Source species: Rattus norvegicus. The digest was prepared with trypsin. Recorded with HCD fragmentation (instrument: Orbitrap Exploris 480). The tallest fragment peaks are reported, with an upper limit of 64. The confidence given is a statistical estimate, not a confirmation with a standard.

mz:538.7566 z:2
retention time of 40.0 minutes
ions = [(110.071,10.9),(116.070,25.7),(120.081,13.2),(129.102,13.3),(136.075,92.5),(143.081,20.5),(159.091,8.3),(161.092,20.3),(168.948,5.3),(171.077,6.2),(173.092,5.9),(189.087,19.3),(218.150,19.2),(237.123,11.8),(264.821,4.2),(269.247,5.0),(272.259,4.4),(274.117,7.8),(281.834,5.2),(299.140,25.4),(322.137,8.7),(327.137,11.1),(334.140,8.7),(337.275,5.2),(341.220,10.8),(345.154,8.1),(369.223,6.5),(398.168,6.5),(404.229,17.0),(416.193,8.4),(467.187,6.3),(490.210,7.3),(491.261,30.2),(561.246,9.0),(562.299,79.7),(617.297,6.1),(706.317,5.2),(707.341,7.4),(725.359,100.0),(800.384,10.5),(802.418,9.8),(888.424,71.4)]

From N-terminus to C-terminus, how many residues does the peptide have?
9 residues.

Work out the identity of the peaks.
129.102 (y1-H2O), 136.075 (imm Y), 159.091 (imm W), 161.092 (a2), 171.077 (b2-H2O), 189.087 (b2), 218.150 (y2), 274.117 (int SW), 322.137 (int YAS), 334.140 (b3-H2O), 345.154 (int ASW), 398.168 (int YYA), 404.229 (y3), 416.193 (int ASWA), 491.261 (y4), 562.299 (y5), 725.359 (y6), 888.424 (y7)

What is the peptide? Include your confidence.
STYYASWAK
Confidence: very high
Other contenders: none

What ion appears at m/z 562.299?
The annotation at m/z 562.299 is y5, which stands for the last 5 residues (ASWAK), charge 1+.